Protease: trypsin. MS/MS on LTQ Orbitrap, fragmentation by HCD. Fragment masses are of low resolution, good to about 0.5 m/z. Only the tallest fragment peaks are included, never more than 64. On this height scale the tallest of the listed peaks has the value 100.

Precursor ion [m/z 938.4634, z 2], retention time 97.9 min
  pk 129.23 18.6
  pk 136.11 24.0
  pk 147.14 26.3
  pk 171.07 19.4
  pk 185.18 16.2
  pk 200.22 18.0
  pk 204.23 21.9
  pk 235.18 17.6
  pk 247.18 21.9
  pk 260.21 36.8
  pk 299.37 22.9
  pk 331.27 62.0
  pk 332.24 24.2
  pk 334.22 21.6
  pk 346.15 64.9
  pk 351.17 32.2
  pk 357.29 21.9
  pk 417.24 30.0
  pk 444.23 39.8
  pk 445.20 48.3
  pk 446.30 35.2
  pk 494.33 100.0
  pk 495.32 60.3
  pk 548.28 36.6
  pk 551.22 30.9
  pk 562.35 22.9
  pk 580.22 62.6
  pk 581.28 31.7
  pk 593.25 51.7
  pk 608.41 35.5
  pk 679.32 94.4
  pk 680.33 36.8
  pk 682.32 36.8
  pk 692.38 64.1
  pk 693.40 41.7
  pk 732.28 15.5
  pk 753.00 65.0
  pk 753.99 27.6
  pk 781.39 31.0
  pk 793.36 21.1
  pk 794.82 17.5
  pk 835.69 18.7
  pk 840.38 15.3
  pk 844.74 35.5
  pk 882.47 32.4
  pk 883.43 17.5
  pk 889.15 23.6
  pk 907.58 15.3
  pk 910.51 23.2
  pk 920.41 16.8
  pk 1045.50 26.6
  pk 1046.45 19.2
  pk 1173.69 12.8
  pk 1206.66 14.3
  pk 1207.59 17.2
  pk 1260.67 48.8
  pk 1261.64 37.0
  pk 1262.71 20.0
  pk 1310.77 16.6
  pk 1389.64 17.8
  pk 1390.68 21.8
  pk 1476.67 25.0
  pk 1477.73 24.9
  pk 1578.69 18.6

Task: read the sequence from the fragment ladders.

A neutral mass of 1874.912 Da follows from the precursor at m/z 938.4634 with charge 2+.

y series | from C-terminus | start H2O + H+ (19.018):
y1 147.14: +128.12 = K/Q
y2 204.23: +57.09 = G
y3 351.17: +146.94 = F
y5 551.22: +200.05 = a gap that could be A + E, or L/I + S, or T + V
y6 682.32: +131.10 = M
y7 781.39: +99.07 = V
y8 882.47: +101.08 = T
y9 1045.50: +163.03 = Y
y10 1173.69: +128.19 = K/Q
y11 1260.67: +86.98 = S
y12 1389.64: +128.97 = E
y13 1476.67: +87.03 = S
Last y ion to MH+: 399.25 = a stretch of undetermined residues

Combined: [399.25 Da]SES(K/Q)YTVM[200.05 Da]FG(K/Q). These steps give only the mass of each gap.

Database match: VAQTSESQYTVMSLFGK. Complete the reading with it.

The gap of 399.25 is VAQT, calculated 399.212.
The gap of 200.05 is SL, calculated 200.116.
Its calculated mass is 1874.908 Da, and the precursor gives 1874.912.

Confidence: 99%
Fragment matches: y1 = 147.14 | y2 = 204.23 | y3 = 351.17 | y5 = 551.22 | y6 = 682.32 | y7 = 781.39 | y8 = 882.47 | y9 = 1045.50 | y10 = 1173.69 | y11 = 1260.67 | y12 = 1389.64 | y13 = 1476.67 | y16^2 = 889.15 | b2 = 171.07 | y3-NH3 = 334.22 | imm. Y = 136.11 | y8 13C = 883.43 | y9 13C = 1046.45 | y11 13C = 1261.64 | y13 13C = 1477.73